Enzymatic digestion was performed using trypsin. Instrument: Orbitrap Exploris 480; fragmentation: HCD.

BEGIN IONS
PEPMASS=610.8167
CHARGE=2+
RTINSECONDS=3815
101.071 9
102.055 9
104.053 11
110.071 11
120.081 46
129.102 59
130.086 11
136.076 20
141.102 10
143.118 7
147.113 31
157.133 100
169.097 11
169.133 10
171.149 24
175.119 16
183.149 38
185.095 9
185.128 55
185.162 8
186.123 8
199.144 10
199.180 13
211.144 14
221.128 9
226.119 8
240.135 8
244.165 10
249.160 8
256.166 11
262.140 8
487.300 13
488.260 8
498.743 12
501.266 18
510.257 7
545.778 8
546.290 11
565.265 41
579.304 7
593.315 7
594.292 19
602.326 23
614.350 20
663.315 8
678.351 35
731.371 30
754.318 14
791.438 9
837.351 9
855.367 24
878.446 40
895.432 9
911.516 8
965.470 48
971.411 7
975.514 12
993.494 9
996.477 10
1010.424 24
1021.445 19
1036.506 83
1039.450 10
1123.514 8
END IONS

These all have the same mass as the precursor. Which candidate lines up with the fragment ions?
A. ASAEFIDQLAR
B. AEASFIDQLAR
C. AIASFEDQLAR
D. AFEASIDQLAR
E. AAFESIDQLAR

C

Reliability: 0.99
Fragment assignments:
m/z 101.071: imm. Q
m/z 102.055: imm. E
m/z 120.081: imm. F
m/z 157.133: a2
m/z 175.119: y1
m/z 185.128: b2
m/z 256.166: b3
m/z 487.300: y4
m/z 602.326: y5
m/z 731.371: y6
m/z 878.446: y7
m/z 965.470: y8
m/z 1036.506: y9
Probable co-eluting peptide: VVEHEC(+57.02)TPSILGM(+15.99)VDK (3+, m/z 610.63): y1 147.113, b2 199.144, y2 262.140, y5 565.265, b5 594.292, y6 678.351, b6 754.318, y7 791.438, b7 855.367, y9 975.514, b9 1039.450